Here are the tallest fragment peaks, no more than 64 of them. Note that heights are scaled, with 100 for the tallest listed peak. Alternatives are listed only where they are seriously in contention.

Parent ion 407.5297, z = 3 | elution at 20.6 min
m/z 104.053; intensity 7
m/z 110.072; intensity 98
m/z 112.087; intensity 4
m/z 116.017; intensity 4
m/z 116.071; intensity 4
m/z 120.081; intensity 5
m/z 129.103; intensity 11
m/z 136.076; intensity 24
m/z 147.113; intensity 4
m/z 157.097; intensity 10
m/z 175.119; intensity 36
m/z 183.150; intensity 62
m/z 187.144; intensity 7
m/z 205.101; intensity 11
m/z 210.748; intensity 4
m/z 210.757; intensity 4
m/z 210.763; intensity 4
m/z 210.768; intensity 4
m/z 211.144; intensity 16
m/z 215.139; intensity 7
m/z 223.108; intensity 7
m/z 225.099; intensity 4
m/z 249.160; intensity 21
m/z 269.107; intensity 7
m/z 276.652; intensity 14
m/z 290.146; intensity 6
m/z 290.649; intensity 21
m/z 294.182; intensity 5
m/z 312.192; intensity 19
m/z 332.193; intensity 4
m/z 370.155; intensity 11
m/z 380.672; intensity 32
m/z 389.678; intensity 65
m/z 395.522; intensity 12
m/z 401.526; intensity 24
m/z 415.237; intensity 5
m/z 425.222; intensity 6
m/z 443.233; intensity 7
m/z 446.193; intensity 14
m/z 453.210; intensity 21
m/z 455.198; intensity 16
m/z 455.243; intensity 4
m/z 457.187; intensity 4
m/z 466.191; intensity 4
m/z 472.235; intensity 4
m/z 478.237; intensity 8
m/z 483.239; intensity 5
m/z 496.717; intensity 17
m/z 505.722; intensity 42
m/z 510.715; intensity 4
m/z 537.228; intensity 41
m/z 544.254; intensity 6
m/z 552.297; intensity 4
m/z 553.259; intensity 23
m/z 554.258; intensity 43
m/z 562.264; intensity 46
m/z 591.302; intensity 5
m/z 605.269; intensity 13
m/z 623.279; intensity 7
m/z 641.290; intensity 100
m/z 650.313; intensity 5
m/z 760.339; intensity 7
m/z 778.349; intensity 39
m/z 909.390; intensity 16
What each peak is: immonium M at 104.053, immonium H at 110.072, immonium R-NH3 at 112.087, immonium Y at 136.076, y1 at 175.119, a2 at 183.150, int(LT-CO) at 187.144, b2 at 211.144, int(LT) at 215.139, int(HS) at 225.099, int(MH) at 269.107, y2 at 290.146, b5²⁺ at 290.649, b3-H2O at 294.182, b3 at 312.192, int(TMH) at 370.155, y6-H2O²⁺ at 380.672, y6²⁺ at 389.678, precursor-H2O³⁺ at 401.526, a4 at 415.237, b4-H2O at 425.222, b4 at 443.233, y7-H2O²⁺ at 446.193, y3 at 453.210, y7²⁺ at 455.198, int(TMHS) at 457.187, int(LTMH) at 483.239, y8-H2O²⁺ at 496.717, y8²⁺ at 505.722, y4-NH3 at 537.228, y9-H2O²⁺ at 553.259, y4 at 554.258, y9²⁺ at 562.264, y5-H2O at 623.279, y5 at 641.290, y6-H2O at 760.339, y6 at 778.349, y7 at 909.390
Leading candidate: PLTMHSTYDR
Assignment confidence: 99%
Mods: none
Calculated mass: 1219.5656 Da
Precursor error: +1.4 ppm
Share of listed intensity explained: 84%
Residues whose order the peaks leave open: none

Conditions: This sample is of Homo sapiens origin. Sample details: strain: U2OS; material: cells; method: Q Exactive HF; fraction: F4. MS/MS fragmentation: HCD.